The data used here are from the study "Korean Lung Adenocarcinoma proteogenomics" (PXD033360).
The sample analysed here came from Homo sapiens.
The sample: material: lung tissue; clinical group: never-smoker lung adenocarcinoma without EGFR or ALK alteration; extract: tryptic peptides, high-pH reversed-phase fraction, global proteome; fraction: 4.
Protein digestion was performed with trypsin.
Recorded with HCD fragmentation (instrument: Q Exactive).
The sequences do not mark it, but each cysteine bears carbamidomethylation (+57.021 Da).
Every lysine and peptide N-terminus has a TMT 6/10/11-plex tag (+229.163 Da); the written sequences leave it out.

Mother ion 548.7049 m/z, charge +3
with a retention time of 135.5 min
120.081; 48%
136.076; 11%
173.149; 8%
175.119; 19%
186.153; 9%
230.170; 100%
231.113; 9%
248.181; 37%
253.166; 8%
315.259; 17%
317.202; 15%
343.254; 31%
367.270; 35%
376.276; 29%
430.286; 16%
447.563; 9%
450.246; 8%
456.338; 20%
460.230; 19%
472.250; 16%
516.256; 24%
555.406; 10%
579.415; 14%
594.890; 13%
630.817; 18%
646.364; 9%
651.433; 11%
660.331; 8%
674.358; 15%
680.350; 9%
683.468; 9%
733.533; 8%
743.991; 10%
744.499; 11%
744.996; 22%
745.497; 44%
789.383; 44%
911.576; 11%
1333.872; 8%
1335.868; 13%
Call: LIVQLDKK
Est. probability: 99%
Mods: only the fixed ones | Calculated monoisotopic mass: 1643.0954 Da | Bonds covered: 6 of 7 | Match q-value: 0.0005 | From protein: Sodium-dependent phosphate transport protein 2B (SLC34A2, O95436) | Residues: 274-281 | Measured neutral mass: 1643.093 Da | Order not shown by the fragments: L5-D6
Peak assignments:
y1	376.28
y2	733.53
y2^2	367.27
y6^2	594.89
y7^2	651.43
b1	343.25
b2	456.34
b3	555.41
b4	683.47
b6	911.58
a1	315.26
cleaved tag	230.17